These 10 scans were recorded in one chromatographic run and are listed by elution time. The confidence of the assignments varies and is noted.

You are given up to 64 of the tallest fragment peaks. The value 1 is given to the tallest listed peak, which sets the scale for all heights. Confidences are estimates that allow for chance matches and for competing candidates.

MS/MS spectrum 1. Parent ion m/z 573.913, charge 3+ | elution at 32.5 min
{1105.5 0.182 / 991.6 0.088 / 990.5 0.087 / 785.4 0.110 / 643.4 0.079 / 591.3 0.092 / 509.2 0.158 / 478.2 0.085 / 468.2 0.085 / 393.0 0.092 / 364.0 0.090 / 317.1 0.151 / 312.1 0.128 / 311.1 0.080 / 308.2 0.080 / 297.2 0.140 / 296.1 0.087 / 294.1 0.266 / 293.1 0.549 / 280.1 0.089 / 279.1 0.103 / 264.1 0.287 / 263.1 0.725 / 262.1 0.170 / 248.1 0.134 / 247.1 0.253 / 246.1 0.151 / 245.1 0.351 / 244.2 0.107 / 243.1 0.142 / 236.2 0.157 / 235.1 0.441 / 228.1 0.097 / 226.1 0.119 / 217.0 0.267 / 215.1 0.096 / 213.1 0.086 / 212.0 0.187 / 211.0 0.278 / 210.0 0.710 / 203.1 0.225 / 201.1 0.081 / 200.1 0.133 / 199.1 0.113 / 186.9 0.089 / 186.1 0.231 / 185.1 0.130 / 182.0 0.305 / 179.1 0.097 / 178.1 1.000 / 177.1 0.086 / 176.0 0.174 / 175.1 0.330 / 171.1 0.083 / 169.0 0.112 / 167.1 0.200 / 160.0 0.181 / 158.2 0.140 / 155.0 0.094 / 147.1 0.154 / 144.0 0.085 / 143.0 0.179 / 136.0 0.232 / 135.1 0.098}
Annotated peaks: y2-NH3+ = 245.1; a2+ = 175.1; b2+ = 203.1; y8+ = 1105.5; y2+ = 262.1; y1+ = 147.1; b3+ = 317.1; b2-H2O+ = 185.1; y6+ = 785.4; y5+ = 591.3; y4+ = 478.2; b9++ = 468.2; b7++ = 308.2
Call: MANAGAVC[+57.0215]C[+57.0215]H[+57.0215]LSEDK [40%]

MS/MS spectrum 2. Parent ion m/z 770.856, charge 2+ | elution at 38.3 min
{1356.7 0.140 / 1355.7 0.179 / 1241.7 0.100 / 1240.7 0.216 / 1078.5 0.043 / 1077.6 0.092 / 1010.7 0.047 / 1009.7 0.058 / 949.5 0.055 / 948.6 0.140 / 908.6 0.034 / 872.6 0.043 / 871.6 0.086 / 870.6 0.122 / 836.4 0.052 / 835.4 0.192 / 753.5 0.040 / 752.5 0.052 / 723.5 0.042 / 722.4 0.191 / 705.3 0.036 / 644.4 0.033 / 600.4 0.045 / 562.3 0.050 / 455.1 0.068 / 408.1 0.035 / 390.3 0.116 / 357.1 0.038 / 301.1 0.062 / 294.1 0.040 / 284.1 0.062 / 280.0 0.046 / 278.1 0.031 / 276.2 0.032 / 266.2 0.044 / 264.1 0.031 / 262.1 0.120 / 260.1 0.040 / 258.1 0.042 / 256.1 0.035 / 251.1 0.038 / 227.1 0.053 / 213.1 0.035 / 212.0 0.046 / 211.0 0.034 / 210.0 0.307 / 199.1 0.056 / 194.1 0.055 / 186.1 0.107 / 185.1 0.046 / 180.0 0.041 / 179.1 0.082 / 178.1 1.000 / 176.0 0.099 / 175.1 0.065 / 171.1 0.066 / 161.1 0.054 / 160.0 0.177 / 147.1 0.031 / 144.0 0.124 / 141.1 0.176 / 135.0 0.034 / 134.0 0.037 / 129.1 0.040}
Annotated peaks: y10+ = 1240.7; y7+ = 835.4; y6+ = 722.4; y11+ = 1355.7; y8+ = 948.6; y11+ isotope = 1356.7; y3+ = 390.3; b1+ = 186.1; y10+ isotope = 1241.7; y9+ = 1077.6; y1+ = 175.1; b2+ = 301.1; b2-NH3+ = 284.1; y8+ isotope = 949.5; y7+ isotope = 836.4; y5+ = 562.3; y9+ isotope = 1078.5; y6+ isotope = 723.5; y2-H2O+ = 258.1; y6-NH3+ = 705.3; y2+ = 276.2
Call: [+57.0215]-KDYELLC[+57.0215]GDNTR [80%]; else K[+57.0215]DYELLC[+57.0215]GDNTR [10%]
The fragments leave the site open.

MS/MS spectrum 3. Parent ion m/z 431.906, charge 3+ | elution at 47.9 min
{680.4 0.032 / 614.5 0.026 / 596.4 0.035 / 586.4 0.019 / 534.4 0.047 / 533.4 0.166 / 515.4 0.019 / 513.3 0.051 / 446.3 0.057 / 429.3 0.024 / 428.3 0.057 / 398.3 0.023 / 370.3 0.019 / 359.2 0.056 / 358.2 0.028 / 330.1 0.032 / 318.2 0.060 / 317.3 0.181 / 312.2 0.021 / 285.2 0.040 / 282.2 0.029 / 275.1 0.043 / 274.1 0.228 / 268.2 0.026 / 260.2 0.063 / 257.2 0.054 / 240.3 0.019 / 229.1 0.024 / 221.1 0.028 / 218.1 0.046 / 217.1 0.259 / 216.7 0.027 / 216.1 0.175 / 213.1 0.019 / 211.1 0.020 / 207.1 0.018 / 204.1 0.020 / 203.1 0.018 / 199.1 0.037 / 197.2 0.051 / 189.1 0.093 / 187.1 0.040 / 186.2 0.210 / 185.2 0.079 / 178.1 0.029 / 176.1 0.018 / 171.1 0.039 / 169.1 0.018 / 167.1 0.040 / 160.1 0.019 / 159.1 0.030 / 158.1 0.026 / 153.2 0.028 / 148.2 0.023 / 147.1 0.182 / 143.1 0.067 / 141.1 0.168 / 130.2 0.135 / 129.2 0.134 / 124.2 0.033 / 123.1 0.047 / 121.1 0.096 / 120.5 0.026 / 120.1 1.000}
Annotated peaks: immonium F = 120.1; b1+ = 186.2; y1+ = 147.1; y3+ = 317.3; y5+ = 533.4; y1-NH3+ = 130.2; y1-H2O+ = 129.2; y2+ = 260.2; y4+ = 446.3; y4-H2O+ = 428.3; b4+ = 513.3; y5+ isotope = 534.4; b2+ = 285.2; b5-H2O+ = 596.4; y6+ = 680.4; a1+ = 158.1; b5+ = 614.5; b2-NH3+ = 268.2; b3+ = 398.3
Call: [+57.0215]-KVLDTFSEGLK [80%]; else K[+57.0215]VLDTFSEGLK [5%]
The fragments leave the site open.

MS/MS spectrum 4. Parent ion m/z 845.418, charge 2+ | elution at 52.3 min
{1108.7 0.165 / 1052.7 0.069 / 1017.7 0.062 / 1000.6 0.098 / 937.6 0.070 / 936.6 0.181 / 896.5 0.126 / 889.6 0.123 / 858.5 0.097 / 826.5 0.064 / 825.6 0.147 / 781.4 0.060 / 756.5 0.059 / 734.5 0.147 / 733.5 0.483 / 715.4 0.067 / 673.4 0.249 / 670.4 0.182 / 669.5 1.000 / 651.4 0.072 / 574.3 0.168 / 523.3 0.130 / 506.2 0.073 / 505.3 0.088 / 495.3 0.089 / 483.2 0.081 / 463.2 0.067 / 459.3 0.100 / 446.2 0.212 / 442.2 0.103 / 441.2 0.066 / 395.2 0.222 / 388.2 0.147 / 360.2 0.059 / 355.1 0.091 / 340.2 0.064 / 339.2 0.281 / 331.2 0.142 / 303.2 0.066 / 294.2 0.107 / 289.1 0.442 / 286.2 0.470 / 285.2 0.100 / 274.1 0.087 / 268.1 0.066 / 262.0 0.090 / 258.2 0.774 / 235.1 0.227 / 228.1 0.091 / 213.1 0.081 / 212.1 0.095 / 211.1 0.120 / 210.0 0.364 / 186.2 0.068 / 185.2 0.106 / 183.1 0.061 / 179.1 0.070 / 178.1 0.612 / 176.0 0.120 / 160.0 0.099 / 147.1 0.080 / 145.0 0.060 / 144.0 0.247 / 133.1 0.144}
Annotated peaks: a2+ = 258.2; y6+ = 733.5; b2+ = 286.2; b5+ = 673.4; y3+ = 395.2; b3+ = 446.2; b4+ = 574.3; y6+ isotope = 734.5; y4+ = 523.3; y8+ = 889.6; y2+ = 294.2; y9-NH3+ = 1000.6; b7+ = 858.5; y4-H2O+ = 505.3; y1+ = 147.1; y6-H2O+ = 715.4; b2-H2O+ = 268.1; y9+ = 1017.7
Call: [+57.0215]-DLC[+57.0215]QVQGVPLQTM[+15.9949]K [70%]

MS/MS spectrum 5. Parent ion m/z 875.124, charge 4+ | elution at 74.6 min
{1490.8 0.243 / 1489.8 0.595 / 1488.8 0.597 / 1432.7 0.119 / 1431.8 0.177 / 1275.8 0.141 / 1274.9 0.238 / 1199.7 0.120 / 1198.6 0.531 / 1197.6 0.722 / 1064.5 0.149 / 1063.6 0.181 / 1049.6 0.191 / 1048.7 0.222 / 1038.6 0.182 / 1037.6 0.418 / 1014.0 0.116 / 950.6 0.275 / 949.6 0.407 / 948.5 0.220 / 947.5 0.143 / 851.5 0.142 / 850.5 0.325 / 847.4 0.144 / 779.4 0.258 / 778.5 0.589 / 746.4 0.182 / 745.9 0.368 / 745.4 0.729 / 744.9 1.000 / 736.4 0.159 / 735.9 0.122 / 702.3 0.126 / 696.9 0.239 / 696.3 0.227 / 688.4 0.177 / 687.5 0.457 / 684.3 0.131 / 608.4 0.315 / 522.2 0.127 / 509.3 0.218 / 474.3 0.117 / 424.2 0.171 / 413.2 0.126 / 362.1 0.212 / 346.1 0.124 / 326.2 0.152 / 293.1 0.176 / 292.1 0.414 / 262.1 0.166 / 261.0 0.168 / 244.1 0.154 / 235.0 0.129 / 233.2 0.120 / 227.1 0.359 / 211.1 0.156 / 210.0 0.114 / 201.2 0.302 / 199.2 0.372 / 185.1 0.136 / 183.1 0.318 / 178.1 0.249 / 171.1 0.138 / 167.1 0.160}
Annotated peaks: y13++ = 744.9; y11+ = 1197.6; y13+ = 1488.8; y13+ isotope = 1489.8; y7+ = 778.5; y11+ isotope = 1198.6; y10+ = 1037.6; y5+ = 608.4; a2+ = 201.2; y7+ isotope = 779.4; y12++ = 696.3; y4+ = 509.3; y10+ isotope = 1038.6; y18++ = 1063.6; b2-H2O+ = 211.1; y16++ = 947.5; b6-H2O+ = 702.3; y3+ = 346.1
Call: EVEC[+57.0215]TTYSEIC[+57.0215]TMEYIPH[+57.0215]C[+57.0215]GSDGIVYGNR [35%]

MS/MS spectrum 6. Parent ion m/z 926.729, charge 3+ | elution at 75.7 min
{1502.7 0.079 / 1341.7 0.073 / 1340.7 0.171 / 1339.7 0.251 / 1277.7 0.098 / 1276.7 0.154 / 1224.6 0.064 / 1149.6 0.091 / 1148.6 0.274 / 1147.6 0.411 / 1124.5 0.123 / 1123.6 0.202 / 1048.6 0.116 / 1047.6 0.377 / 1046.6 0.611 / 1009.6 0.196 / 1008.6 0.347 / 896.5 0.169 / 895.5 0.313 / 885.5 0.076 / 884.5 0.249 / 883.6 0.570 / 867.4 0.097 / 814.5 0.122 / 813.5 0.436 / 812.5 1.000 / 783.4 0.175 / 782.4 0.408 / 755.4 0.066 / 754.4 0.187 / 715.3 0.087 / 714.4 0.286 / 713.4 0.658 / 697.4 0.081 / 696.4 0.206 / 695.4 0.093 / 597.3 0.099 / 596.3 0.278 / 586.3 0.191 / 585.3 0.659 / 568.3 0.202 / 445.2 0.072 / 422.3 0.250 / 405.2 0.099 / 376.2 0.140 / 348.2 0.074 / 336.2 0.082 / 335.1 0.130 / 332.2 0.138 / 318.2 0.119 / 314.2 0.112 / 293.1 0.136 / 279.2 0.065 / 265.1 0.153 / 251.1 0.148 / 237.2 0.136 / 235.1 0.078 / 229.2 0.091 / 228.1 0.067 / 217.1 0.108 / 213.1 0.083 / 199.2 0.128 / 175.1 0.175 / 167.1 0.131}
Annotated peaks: y6+ = 812.5; y4+ = 585.3; y5+ = 713.4; y8+ = 1046.6; y7+ = 883.6; y6+ isotope = 813.5; y9+ = 1147.6; b6+ = 782.4; y8+ isotope = 1047.6; b8+ = 1008.6; b7+ = 895.5; y5+ isotope = 714.4; b5+ = 596.3; y9+ isotope = 1148.6; b11+ = 1339.7; y3+ = 422.3; y7+ isotope = 884.5; y5-NH3+ = 696.4; b9+ = 1123.6; a5+ or y4-NH3+ = 568.3; b8+ isotope = 1009.6; y4+ isotope = 586.3; a6+ = 754.4; b6+ isotope = 783.4; y1+ = 175.1; b11+ isotope = 1340.7; b7+ isotope = 896.5; y10+ = 1276.7; y2+ = 335.1; b9+ isotope = 1124.5; y2-NH3+ = 318.2; y3-NH3+ = 405.2; b5+ isotope = 597.3; y10+ isotope = 1277.7; y5-H2O+ = 695.4; y5-NH3+ isotope = 697.4; b12+ = 1502.7; b10+ = 1224.6
Call: GNDDH[+57.0215]WIIDTDYETYAVQYSC[+57.0215]R [25%]; else [+57.0215]-GNDDHWIIDTDYETYAVQYSC[+57.0215]R [25%]; else GND[+57.0215]DHWIIDTDYETYAVQYSC[+57.0215]R [5%]; else GNDD[+57.0215]HWIIDTDYETYAVQYSC[+57.0215]R [5%]
The fragments leave the site open.

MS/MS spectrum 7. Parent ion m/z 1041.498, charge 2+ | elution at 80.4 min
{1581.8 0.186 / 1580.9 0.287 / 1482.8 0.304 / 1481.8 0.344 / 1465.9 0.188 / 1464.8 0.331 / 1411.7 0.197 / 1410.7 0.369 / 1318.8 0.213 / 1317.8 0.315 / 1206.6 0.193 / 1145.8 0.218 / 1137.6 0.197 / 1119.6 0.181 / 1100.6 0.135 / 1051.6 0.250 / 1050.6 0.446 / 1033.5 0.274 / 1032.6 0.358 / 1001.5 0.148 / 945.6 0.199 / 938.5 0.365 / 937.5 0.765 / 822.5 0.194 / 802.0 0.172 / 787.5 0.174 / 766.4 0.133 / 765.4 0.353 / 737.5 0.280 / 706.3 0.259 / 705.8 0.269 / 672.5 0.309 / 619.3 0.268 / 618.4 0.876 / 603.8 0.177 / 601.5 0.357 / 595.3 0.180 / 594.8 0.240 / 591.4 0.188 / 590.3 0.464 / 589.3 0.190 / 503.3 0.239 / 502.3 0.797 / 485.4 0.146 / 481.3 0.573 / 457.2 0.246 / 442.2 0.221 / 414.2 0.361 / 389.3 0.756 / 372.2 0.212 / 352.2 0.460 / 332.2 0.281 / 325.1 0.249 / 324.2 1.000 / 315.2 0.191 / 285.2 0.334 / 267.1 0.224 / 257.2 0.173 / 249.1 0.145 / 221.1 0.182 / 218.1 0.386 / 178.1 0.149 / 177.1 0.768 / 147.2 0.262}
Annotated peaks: a2+ = 324.2; b4+ = 618.4; y5+ = 502.3; a1+ = 177.1; b7+ = 937.5; y4+ = 389.3; b3+ = 481.3; a4+ = 590.3; b2+ = 352.2; b8+ = 1050.6; y2+ = 218.1; b12+ = 1410.7; b7+ isotope = 938.5; y6+ = 601.5; b5+ = 765.4; b13+ = 1481.8; y15+ = 1464.8; y14+ = 1317.8; y7+ = 672.5; b13+ isotope = 1482.8; b14+ = 1580.9; y3+ = 332.2; a5+ = 737.5; b4+ isotope = 619.3; y1+ = 147.2; b8+ isotope = 1051.6; y5+ isotope = 503.3; y12+ = 1145.8; y14+ isotope = 1318.8; y4-NH3+ = 372.2; y10+ = 945.6; b9+ = 1137.6; b12+ isotope = 1411.7; b6+ = 822.5; b10-H2O+ = 1206.6; y3-NH3+ = 315.2; y15+ isotope = 1465.9; b14+ isotope = 1581.8; b9-H2O+ = 1119.6; y8+ = 787.5; y5-NH3+ = 485.4; b5+ isotope = 766.4
Call: [+57.0215]-FFEHFGDLSSADAVLGNAK [70%]

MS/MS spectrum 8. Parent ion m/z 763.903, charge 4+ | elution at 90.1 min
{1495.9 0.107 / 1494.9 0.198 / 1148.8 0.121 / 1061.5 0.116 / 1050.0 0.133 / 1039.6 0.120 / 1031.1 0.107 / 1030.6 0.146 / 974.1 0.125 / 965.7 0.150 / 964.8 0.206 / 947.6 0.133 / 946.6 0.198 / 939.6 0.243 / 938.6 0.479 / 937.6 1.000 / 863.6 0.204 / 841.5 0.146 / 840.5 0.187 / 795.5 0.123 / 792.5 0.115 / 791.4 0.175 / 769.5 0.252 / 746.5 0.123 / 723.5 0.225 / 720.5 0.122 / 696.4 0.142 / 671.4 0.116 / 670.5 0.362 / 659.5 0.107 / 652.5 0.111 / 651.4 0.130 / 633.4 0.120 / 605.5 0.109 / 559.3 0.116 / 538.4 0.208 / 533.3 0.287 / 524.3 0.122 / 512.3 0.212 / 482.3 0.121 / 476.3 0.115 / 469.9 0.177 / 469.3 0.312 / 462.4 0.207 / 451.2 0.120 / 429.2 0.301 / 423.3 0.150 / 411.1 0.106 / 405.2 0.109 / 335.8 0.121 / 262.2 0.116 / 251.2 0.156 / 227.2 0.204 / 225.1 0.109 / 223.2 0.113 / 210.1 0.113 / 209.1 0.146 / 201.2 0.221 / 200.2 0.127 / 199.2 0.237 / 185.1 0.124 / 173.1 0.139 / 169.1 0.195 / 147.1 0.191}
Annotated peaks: y9+ = 937.6; y9+ isotope = 938.6; y6+ = 670.5; y9++ = 469.3; y5+ = 533.3; y7+ = 769.5; a2+ = 199.2; b13++ = 723.5; b5+ = 538.4; y4+ = 462.4; b9+ = 964.8; b2+ = 227.2; b8+ = 863.6; y14+ = 1494.9; b9-H2O+ = 946.6; y1+ = 147.1; y8+ = 840.5; b9+ isotope = 965.7; b9-H2O+ isotope = 947.6; b6+ = 651.4; b7-H2O+ = 746.5; b11+ = 1148.8; y6++ = 335.8; b6-H2O+ = 633.4; y2+ = 262.2; y6+ isotope = 671.4; y18+++ = 659.5; y14+ isotope = 1495.9
Call: LLSHSLLVTLAC[+57.0215]HLPN[-17.0265]DFTPAVHASLDK [70%]

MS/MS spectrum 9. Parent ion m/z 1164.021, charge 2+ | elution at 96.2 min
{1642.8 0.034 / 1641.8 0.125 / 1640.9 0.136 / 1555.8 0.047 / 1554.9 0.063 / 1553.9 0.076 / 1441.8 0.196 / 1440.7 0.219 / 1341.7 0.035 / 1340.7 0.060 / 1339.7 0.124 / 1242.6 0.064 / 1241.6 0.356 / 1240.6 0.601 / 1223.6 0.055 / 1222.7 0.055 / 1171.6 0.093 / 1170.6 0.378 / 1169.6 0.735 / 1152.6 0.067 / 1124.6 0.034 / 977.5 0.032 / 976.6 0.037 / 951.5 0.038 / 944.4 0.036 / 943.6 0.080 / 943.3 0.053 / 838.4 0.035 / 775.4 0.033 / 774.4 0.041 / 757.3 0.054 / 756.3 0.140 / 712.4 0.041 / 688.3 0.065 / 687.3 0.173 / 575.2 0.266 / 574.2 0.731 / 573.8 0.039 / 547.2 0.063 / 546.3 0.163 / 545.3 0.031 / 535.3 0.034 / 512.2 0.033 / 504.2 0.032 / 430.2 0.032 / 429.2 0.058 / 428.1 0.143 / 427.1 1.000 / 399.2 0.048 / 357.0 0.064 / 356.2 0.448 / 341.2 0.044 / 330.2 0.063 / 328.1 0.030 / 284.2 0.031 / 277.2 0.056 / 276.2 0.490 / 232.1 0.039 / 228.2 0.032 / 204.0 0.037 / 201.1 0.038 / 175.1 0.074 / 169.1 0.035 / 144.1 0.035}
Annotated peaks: b4+ = 427.1; y10+ = 1169.6; b5+ = 574.2; y11+ = 1240.6; y2+ = 276.2; b3+ = 356.2; y10+ isotope = 1170.6; y11+ isotope = 1241.6; b5+ isotope = 575.2; y13+ = 1440.7; y13+ isotope = 1441.8; b6+ = 687.3; a5+ = 546.3; b4+ isotope = 428.1; b7-H2O+ = 756.3; y15+ = 1640.9; y15+ isotope = 1641.8; y12+ = 1339.7; y8+ = 943.6; y14+ = 1553.9; y1+ = 175.1; y10-NH3+ = 1152.6; b6+ isotope = 688.3; b3+ isotope = 357.0; y14+ isotope = 1554.9; y12+ isotope = 1340.7; y11-H2O+ = 1222.7; b7-H2O+ isotope = 757.3; a4+ = 399.2; b7+ = 774.4; y5+ = 535.3; a3+ = 328.1
Call: C[+39.9949]DPAFLSITVAPENYMGSDTR [70%]

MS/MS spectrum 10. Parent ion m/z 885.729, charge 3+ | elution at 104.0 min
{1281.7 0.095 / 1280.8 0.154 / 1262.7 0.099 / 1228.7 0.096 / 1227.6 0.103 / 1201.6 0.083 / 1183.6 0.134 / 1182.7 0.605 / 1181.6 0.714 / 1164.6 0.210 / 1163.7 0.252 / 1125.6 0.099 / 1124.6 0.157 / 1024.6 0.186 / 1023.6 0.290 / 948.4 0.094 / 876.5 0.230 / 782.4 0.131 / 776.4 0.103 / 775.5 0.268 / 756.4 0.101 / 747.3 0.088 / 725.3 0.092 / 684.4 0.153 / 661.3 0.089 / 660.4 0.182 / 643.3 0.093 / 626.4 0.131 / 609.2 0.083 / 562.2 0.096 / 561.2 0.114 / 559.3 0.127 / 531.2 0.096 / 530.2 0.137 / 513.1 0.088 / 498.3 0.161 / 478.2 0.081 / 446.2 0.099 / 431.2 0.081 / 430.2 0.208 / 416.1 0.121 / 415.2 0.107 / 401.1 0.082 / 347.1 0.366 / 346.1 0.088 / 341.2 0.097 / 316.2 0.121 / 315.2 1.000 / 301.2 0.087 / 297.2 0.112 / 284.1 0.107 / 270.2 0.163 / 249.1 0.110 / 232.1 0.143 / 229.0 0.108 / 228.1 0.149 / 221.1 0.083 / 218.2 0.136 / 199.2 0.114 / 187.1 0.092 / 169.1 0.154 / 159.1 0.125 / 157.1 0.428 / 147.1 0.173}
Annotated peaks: y3+ = 315.2; y11+ = 1181.6; y11+ isotope = 1182.7; b1+ = 157.1; y9+ = 1023.6; y7+ = 775.5; y8+ = 876.5; y4+ = 430.2; y9+ isotope = 1024.6; y6+ = 660.4; y1+ = 147.1; b2+ = 270.2; b4+ = 498.3; y10+ = 1124.6; y12+ = 1280.8; b5+ = 684.4; y2+ = 218.2; b6-NH3+ = 782.4; y5+ = 559.3; immonium W = 159.1; y3-H2O+ = 297.2; y7+ isotope = 776.4; b10-NH3+ = 1227.6; y10+ isotope = 1125.6; b10-NH3+ isotope = 1228.7; y12+ isotope = 1281.7; y6-NH3+ = 643.3; y6+ isotope = 661.3; y4+ isotope = 431.2
Call: [+43.0058]-LLNNWDVC[+57.0215]ADMVGTFTDTEDPAK [85%]
Bonds covered: 16 of 22
Order not fixed by the main ion series: D6-M11

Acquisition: Proteins were subjected to digestion with trypsin. Dissociation method: HCD. Fragment m/z values are accurate only to about 0.5.